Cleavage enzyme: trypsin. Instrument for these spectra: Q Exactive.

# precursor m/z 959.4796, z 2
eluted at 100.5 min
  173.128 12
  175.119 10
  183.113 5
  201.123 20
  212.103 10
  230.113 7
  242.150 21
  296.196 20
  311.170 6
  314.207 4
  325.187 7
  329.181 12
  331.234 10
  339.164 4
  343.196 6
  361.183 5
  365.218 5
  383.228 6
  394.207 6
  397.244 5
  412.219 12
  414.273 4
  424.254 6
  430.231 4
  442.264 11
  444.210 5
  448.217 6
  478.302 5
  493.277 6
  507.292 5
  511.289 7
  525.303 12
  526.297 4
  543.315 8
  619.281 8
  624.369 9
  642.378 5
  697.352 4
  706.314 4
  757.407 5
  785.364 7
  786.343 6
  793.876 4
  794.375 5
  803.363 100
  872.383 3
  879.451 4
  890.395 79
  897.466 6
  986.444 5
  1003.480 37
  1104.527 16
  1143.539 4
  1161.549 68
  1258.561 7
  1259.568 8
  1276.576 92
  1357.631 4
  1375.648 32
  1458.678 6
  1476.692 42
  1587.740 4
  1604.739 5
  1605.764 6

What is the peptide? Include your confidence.
* LSLQTVDGTLSPSGNSGER	secure, 99%

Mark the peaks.
803.363,y8
1276.576,y13
890.395,y9
1161.549,y12
1476.692,y15
1003.480,y10
1375.648,y14
242.150,int LQ
296.196,b3-H2O
201.123,b2
1104.527,y11
329.181,int SLQ
525.303,b5-H2O
173.128,a2
442.264,b4
175.119,y1
212.103,int QT-H2O
624.369,b6-H2O
619.281,y6
1259.568,y13-H2O iso1
543.315,b5
230.113,int QT
325.187,int LQT-H2O
1258.561,y13-H2O
448.217,y4
1458.678,y15-H2O
786.343,y8-NH3
897.466,b9-H2O
424.254,b4-H2O
343.196,int LQT
311.170,int SLQ-H2O
361.183,y3
757.407,b7
1604.739,y16
444.210,int QTVD
794.375,y16-H2O 2+ iso1
642.378,b6
183.113,b2-H2O
986.444,y10-NH3
430.231,int SLQT
793.876,y16-H2O 2+
1357.631,y14-H2O
706.314,y7
314.207,b3
1143.539,y12-H2O
414.273,a4
872.383,y9-H2O

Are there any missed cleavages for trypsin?
It has none.

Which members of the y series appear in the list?
y1, y3, y4, y6, y7, y8, y9, y10, y11, y12, y13, y14, y15 and y16.

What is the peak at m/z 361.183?
Ion y3 is the peak at m/z 361.183: the last 3 residues (GER), charge 1+.